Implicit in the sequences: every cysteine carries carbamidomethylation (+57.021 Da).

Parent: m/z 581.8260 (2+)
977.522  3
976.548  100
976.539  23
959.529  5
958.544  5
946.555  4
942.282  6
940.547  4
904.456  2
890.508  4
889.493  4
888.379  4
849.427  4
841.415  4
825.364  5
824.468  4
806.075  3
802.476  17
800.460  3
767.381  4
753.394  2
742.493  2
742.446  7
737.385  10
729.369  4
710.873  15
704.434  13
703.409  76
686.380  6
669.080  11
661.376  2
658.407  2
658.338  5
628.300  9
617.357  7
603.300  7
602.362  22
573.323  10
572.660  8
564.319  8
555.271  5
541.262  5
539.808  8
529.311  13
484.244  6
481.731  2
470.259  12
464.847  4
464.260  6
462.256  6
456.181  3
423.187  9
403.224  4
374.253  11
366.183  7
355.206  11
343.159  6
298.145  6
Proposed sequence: SVSSVTIDAKR - very high
PTMs: none; Formula: C48H87N15O18; Calculated monoisotopic mass: 1161.6354 Da; Bonds covered: 5 of 10; Source protein: TonB-dependent receptor (CCNA_00028, A0A0H3C5S7); Residues: 54-64; Order not shown by the fragments: S1-V2, I7-D8, A9-R11
Peak assignments:
343.159,b4-H2O
374.253,y3
602.362,y5
686.380,y6-NH3
703.409,y6
802.476,y7
976.539,y9

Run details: The sample was obtained from Caulobacter vibrioides NA1000. Peptides were generated by digestion with trypsin. Acquisition was done on timsTOF Pro.